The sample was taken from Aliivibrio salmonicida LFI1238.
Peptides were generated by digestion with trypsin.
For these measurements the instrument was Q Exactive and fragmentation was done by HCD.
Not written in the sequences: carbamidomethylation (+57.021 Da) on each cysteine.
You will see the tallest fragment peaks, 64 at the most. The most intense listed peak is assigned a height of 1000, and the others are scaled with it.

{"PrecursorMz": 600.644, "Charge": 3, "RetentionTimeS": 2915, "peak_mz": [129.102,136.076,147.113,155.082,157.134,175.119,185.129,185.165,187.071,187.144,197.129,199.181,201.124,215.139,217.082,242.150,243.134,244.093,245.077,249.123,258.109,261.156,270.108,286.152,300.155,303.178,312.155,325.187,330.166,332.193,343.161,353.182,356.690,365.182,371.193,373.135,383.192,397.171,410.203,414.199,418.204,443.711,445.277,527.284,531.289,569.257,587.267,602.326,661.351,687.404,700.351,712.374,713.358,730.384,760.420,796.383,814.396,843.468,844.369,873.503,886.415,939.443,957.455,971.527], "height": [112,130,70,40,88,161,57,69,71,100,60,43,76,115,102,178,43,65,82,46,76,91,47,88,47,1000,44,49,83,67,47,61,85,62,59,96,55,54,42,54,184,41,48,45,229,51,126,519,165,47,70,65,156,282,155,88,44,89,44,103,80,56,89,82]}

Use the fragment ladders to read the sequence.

Charge 3+ and m/z 600.644 put the neutral mass of the precursor at 1798.910 Da.

y series, read from the C-terminus, starting from water plus a proton (19.018):
y1 175.119: +156.101 = R
y2 303.178: +128.059 = Q
y3 418.204: +115.026 = D
y4 531.289: +113.085 = L/I
y5 602.326: +71.037 = A
y6 730.384: +128.058 = Q
y7 843.468: +113.084 = L/I
y(n) 971.527: +128.059 = a gap that may be Q, or A + G (this step gives no order)
Difference between MH+ and the last y ion: 828.39 = an open gap

b series read N-terminus first; origin at a proton (1.007):
b2 215.139: +214.132 = a gap that may be L/I + T (this step gives no order)
b3 330.166: +115.027 = D
b5 587.267: +257.101 = a gap that may be A + W, or C(+57.02) + P, or E + Q (this step gives no order)
b6 700.351: +113.084 = L/I
b(n) 886.415: +186.064 = a gap that may be W, or A + D, or E + G (this step gives no order)
b(n) 957.455: +71.040 = A

The complement of y 971.527 lies 129.05 from b 700.351: possibly E
The complement of y 971.527 lies 57.02 from b 886.415: G

These singly charged ions give only part of the sequence: [gap 214.132]D[gap 257.101]L[gap 129.05]GALQALDQR. Any L could be I.

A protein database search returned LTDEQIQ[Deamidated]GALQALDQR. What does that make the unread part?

- LT: calculated 214.132, observed 214.132
- EQ: calculated 257.101, observed 257.101
- Q[Deamidated]: calculated 129.043, observed 129.05
The peptide's calculated mass is 1798.906 Da.

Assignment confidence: 0.98
Peak identities: 175.119 [y1]; 303.178 [y2]; 418.204 [y3]; 531.289 [y4]; 602.326 [y5]; 730.384 [y6]; 843.468 [y7]; 971.527 [y9]; 215.139 [b2]; 330.166 [b3]; 587.267 [b5]; 700.351 [b6]; 886.415 [b8]; 957.455 [b9]; 286.152 [y2-NH3]; 712.374 [y6-H2O]; 713.358 [y6-NH3]; 356.690 [y6-H2O^2+]; 197.129 [b2-H2O]; 312.155 [b3-H2O]; 569.257 [b5-H2O]; 939.443 [b9-H2O]; 187.144 [a2]; 157.134 [int AL-CO]; 185.129 [int AL]; 187.071 [int Q[Deamidated]G]; 217.082 [int TD]; 242.150 [int QI]; 243.134 [int IQ[Deamidated]]; 244.093 [int DQ]; 245.077 [int DE]; 258.109 [int EQ]; 300.155 [int IQ[Deamidated]G]; 353.182 [int EQI-H2O]; 371.193 [int EQI]; 373.135 [int DEQ]